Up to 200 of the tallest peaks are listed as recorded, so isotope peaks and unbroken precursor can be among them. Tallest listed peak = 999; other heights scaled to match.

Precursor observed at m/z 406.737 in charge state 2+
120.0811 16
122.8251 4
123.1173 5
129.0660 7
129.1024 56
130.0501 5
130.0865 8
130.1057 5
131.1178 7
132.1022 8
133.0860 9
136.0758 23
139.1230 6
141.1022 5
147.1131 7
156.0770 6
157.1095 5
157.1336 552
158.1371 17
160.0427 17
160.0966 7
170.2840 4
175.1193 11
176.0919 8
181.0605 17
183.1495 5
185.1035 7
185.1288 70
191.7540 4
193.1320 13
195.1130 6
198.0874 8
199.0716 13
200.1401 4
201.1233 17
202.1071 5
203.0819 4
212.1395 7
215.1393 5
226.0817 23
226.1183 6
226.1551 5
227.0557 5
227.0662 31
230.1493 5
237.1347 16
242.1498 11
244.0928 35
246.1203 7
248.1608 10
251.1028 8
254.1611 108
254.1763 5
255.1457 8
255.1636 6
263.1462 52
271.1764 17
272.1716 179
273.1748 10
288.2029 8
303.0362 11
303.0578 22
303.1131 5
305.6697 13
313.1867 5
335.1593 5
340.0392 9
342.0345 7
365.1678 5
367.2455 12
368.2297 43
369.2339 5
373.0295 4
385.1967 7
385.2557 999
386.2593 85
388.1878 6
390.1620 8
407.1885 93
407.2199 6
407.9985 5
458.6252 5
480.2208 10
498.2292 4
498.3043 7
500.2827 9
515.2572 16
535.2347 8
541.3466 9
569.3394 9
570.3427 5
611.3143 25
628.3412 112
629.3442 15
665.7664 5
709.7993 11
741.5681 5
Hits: no confident match

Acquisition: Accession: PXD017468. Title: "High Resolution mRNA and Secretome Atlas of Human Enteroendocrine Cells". Species of origin: Homo sapiens. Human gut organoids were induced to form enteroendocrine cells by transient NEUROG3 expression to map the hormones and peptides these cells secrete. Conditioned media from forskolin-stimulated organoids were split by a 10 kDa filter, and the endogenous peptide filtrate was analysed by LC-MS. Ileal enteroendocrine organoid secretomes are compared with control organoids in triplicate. enzyme=trypsin. The measurements used Q Exactive HF as the mass spectrometer and HCD for fragmentation.